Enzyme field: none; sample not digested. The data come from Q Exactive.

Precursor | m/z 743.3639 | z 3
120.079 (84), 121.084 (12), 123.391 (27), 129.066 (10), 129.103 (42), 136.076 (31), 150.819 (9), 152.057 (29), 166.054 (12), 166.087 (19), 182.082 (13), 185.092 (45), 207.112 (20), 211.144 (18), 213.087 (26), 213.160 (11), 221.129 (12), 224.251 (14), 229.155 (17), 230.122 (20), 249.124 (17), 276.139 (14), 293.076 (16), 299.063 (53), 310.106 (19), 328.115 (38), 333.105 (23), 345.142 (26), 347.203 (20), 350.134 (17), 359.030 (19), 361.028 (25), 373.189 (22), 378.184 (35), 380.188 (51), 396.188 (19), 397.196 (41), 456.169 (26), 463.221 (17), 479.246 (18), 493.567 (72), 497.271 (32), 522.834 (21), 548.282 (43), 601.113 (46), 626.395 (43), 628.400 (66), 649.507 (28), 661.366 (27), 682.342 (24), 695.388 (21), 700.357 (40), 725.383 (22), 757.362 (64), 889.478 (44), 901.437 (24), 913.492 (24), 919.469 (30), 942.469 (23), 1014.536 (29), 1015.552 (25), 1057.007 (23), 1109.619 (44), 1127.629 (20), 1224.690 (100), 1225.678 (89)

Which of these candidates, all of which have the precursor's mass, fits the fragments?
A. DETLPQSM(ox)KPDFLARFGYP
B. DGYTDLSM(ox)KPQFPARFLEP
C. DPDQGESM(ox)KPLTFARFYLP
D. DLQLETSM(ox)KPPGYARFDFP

C

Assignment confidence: 99%
What each peak is: 120.079 -> imm F, 121.084 -> imm F isotope, 136.076 -> imm Y, 185.092 -> a2, 211.144 -> y2-H2O, 213.087 -> b2, 229.155 -> y2, 310.106 -> b3-H2O, 328.115 -> b3, 373.189 -> M(ox)KP internal, 456.169 -> b4, 695.388 -> y5, 913.492 -> y7, 942.469 -> y16-NH3++, 1014.536 -> y8, 1057.007 -> b18++, 1109.619 -> y9-H2O, 1127.629 -> y9, 1224.690 -> y10